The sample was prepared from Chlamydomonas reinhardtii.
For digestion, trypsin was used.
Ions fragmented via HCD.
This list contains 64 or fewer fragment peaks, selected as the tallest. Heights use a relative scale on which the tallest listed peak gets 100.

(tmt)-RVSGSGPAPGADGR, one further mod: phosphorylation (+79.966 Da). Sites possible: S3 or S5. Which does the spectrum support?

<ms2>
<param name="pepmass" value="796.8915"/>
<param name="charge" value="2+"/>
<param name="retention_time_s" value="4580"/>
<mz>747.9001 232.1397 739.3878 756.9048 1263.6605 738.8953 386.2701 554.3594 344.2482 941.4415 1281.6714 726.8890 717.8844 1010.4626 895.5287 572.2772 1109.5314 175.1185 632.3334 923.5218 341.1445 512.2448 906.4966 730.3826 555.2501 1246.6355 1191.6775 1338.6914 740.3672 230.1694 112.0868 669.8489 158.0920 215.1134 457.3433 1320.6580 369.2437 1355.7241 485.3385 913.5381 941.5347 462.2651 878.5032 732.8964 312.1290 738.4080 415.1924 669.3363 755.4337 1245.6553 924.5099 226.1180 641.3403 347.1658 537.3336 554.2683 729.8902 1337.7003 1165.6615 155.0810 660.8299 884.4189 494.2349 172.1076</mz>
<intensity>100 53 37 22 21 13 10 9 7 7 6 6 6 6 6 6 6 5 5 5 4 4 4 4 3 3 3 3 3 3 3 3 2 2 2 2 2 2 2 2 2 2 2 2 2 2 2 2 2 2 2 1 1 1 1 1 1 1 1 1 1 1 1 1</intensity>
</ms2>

S3 is the site: (tmt)-RVS(ph)GSGPAPGADGR. Evidence: y10 at 884.4189 and y11 at 941.4415. Fits S3. Does not fit S5.

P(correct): 0.99
Marked peaks:
m/z 747.90: prec-H3PO4++
m/z 232.14: y2
m/z 1263.66: b12-H3PO4
m/z 386.27: b1
m/z 554.36: b3-H3PO4
m/z 941.44: y11
m/z 1010.46: y12-H3PO4
m/z 572.28: y6
m/z 1109.53: y13-H3PO4
m/z 175.12: y1
m/z 632.33: b12-H3PO4++
m/z 923.52: b8-H3PO4
m/z 341.14: internal-PGAD
m/z 555.25: y6-NH3
m/z 740.37: y8
m/z 230.17: cleaved tag
m/z 112.09: imm R-NH3
m/z 158.09: y1-NH3
m/z 215.11: y2-NH3
m/z 457.34: a2
m/z 485.34: b2
m/z 462.27: b8-H3PO4++
m/z 755.43: b6-H3PO4
m/z 226.12: internal-GPA
m/z 347.17: y3
m/z 554.27: y6-H2O
m/z 155.08: internal-GP
m/z 884.42: y10